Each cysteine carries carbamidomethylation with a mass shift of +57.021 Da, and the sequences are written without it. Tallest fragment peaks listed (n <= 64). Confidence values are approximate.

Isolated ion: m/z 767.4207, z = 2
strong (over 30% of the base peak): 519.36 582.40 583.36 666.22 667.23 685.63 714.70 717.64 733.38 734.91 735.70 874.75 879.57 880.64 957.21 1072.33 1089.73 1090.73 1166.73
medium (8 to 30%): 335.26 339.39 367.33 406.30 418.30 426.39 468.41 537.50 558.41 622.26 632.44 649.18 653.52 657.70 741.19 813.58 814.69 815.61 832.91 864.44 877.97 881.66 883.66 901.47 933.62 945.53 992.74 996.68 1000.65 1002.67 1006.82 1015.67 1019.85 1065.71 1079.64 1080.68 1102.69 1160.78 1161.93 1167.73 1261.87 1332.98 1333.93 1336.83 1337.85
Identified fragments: 335.26 y3, 406.30 y4, 519.36 y5, 632.44 y6, 874.75 y8, 1002.67 y9, 1089.73 y10, 1160.78 y11, 1261.87 y12, 1332.98 y13, 667.23 y13²⁺, 901.47 b9, 426.39 b5-H2O, 883.66 b9-H2O, 996.68 b10-H2O, 1090.73 y10 M+1, 1161.93 y11 M+1, 1333.93 y13 M+1
Putative peptide: TVATASQEIIIASTK picked at isotope +1
How sure: 0.55
Alternatives: TVATASQ(deam)EIIIASTK [0.05]
Precursor neutral mass: 1532.827 Da (M+1 peak)

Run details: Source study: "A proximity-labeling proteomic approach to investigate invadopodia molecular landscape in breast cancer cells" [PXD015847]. The sample was obtained from Homo sapiens. BioID proximity biotinylation was used to map the in-cell neighbours of the invadopodia protein Tks5 in MDA-MB-231 breast cancer cells seeded on gelatin. Biotinylated proteins captured from cells expressing full-length Tks5-BirA*, PX-domain-deleted Tks5-BirA* (short form, not localized to invadopodia) or BirA* alone were compared by label-free quantification, with biological duplicates each injected three times. Conditions of this sample: strain: MDA-MB-231; material: cells; extract: avidin pulldown of biotinylated proteins. Protease for the digest: trypsin. Instrument for these spectra: LTQ Orbitrap Velos. MS2 resolution: low (0.5 m/z tolerance).